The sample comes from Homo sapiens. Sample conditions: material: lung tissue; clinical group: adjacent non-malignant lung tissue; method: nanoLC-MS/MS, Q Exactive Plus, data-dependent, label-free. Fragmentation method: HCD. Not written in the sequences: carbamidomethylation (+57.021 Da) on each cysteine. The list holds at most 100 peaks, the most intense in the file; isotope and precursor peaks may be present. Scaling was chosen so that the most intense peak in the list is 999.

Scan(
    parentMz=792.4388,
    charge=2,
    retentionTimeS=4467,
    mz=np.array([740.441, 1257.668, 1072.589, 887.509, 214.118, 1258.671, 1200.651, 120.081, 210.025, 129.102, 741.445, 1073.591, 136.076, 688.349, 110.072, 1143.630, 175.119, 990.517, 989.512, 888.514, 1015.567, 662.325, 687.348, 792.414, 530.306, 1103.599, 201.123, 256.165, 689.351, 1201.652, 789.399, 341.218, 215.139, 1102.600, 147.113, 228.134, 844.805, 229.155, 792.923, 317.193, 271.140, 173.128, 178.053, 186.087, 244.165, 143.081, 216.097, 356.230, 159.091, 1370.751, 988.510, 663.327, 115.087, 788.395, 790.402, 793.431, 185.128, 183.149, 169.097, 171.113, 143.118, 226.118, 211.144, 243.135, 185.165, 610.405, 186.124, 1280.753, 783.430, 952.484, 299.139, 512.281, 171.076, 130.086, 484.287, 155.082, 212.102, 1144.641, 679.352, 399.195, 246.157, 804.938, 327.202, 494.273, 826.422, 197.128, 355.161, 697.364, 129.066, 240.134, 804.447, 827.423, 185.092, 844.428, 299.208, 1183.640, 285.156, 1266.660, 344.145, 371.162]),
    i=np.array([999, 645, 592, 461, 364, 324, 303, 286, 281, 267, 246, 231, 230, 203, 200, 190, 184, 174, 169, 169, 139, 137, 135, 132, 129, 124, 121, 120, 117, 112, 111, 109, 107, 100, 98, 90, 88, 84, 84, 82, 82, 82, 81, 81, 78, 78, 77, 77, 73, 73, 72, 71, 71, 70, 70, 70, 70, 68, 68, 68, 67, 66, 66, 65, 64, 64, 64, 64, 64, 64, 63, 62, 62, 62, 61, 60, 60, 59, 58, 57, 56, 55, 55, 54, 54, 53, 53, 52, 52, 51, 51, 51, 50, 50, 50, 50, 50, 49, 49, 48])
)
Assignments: 175.119 is y1; 246.157 is y2; 317.193 is y3; 530.306 is y6; 740.441 is y8; 887.509 is y9; 1015.567 is y10; 1072.589 is y11; 1143.630 is y12; 1200.651 is y13; 1257.668 is y14; 1370.751 is y15; 214.118 is b3; 327.202 is b4; 512.281 is b7; 697.364 is b9; 844.428 is b10; 494.273 is b7-H2O; 679.352 is b9-H2O; 826.422 is b10-H2O; 186.124 is a3; 299.208 is a4; 484.287 is a7; 783.430 is parent-H2O^2+; 115.087 is internal AA-CO; 129.066 is internal GA; 143.081 is internal AA; 143.118 is internal LG-CO; 171.113 is internal LG; 183.149 is internal PL-CO; 186.087 is internal GQ; 211.144 is internal PL; 228.134 is internal LGG; 285.156 is internal GGVA; 120.081 is imm(F); 741.445 is y8 isotope; 827.423 is b10-H2O isotope; 888.514 is y9 isotope; 1073.591 is y11 isotope; 1144.641 is y12 isotope; 1201.652 is y13 isotope; 1258.671 is y14 isotope
Likeliest peptide: GGVLGGAGQFPLGGVAAR - secure
Modifications: none
Chemical formula: C70H114N22O20
Mass error: +3.2 ppm
Intensity explained: 56%
Bonds covered: 12 of 17
Neutral mass: 1582.863 Da
Residues the ladder does not order: G1-V3, P11-L12, G13-V15